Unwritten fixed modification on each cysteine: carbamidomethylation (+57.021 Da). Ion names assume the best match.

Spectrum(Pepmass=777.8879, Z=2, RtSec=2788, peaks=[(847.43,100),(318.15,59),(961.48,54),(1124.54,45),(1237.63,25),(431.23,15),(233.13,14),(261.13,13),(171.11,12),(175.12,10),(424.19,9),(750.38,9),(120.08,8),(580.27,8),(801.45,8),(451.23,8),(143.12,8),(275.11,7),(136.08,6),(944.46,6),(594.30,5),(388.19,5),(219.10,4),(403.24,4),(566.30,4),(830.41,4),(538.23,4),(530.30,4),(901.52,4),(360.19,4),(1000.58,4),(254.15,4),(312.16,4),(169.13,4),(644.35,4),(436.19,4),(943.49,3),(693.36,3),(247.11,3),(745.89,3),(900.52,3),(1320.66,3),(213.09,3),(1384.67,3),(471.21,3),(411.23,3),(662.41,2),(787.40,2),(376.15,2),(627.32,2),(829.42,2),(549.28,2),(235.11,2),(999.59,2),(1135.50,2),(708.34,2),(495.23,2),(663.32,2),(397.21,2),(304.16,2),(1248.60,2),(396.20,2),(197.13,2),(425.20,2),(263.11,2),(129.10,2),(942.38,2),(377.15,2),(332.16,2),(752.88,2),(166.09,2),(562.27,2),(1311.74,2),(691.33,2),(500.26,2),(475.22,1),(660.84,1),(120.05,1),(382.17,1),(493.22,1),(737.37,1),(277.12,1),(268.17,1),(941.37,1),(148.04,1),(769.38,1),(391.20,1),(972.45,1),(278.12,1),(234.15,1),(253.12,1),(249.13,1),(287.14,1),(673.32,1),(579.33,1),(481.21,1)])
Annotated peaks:
| m/z | ion |
|---|---|
| 120.08 | immonium F |
| 136.08 | immonium Y |
| 143.12 | a2 |
| 171.11 | b2 |
| 175.12 | y1 |
| 233.13 | internal M(+15.99)L-CO |
| 247.11 | internal VM(+15.99) |
| 249.13 | internal EF-CO |
| 254.15 | b3-CH4SO |
| 261.13 | internal M(+15.99)L |
| 268.17 | internal PGL |
| 277.12 | internal EF |
| 278.12 | internal YN |
| 287.14 | y2-NH3 |
| 304.16 | y2 |
| 318.15 | b3 |
| 360.19 | internal VM(+15.99)L |
| 391.20 | internal LYN |
| 397.21 | internal PGLE |
| 403.24 | a4 |
| 431.23 | b4 |
| 451.23 | y3 |
| 530.30 | b5-CH4SO |
| 538.23 | internal M(+15.99)LYN |
| 562.27 | y4-H2O |
| 566.30 | a5 |
| 580.27 | y4 |
| 594.30 | b5 |
| 644.35 | b6-CH4SO |
| 673.32 | internal PGLEFE |
| 693.36 | y5 |
| 708.34 | b6 |
| 745.89 | prec-CH4SO 2+ |
| 750.38 | y6 |
| 769.38 | prec-NH3 2+ |
| 829.42 | y7-H2O |
| 830.41 | y7-NH3 |
| 847.43 | y7 |
| 944.46 | y8-NH3 |
| 961.48 | y8 |
| 1124.54 | y9 |
| 1237.63 | y10 |
| 1320.66 | y11-CH4SO |
| 1384.67 | y11 |
ID: AVM(+15.99)LYNPGLEFER
Est. probability: 99%
PTMs: oxidation on M3
Mass error: +4.1 ppm
Share of listed intensity explained: 79%
Bonds covered: 11 of 12
From protein: Kinesin-like protein KIF16B (KIF16B, Q96L93)
Residues: 588-600
Organism: Homo sapiens
Measured neutral mass: 1553.761 Da

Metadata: The sample originates from Homo sapiens. MS/MS fragmentation: HCD.